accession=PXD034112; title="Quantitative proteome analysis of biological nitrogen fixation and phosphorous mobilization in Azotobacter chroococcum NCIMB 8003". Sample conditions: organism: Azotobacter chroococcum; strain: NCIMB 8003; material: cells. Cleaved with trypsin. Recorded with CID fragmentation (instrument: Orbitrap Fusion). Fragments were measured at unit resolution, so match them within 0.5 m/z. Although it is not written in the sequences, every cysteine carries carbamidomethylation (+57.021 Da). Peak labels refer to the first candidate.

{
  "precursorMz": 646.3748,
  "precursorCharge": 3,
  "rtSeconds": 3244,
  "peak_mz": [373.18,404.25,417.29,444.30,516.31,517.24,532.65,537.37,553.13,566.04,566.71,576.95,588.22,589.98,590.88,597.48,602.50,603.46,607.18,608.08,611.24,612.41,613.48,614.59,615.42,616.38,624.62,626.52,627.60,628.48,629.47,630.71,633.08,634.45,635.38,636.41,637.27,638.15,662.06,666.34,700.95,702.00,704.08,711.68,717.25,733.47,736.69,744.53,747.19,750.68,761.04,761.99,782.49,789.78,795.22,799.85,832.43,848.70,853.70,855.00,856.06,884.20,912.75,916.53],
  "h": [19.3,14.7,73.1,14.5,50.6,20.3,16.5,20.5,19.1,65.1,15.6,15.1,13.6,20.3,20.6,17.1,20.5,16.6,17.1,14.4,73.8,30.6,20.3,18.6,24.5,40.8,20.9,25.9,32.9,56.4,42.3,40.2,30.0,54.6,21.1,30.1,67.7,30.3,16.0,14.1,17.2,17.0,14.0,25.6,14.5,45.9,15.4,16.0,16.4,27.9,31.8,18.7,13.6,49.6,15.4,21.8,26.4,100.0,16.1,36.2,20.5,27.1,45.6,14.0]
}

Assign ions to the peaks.
417.29 -> y4, 516.31 -> y5 +V, 615.42 -> y6 +V, 744.53 -> y7 +E, 916.53 -> y9 +TA, 636.41 -> y13++, 700.95 -> y14++ +E, 750.68 -> y15++ +V, 799.85 -> y16++ +V, 848.70 -> y17++ +P, 566.04 -> y17+++, 884.20 -> y18++ +A, 912.75 -> y19++ +G, 537.37 -> b6, 666.34 -> b7 +E, 662.06 -> b14++, 711.68 -> b15++ +V, 761.04 -> b16++ +V, 789.78 -> b17++ +G, 853.70 -> b18++ +Q, 517.24 -> y5 isotope

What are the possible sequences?
1. IGAPVVEGAKVTAEVVGQGR, 0.99

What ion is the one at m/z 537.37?
The ion b6 accounts for m/z 537.37: the first 6 residues (IGAPVV), charge 1+.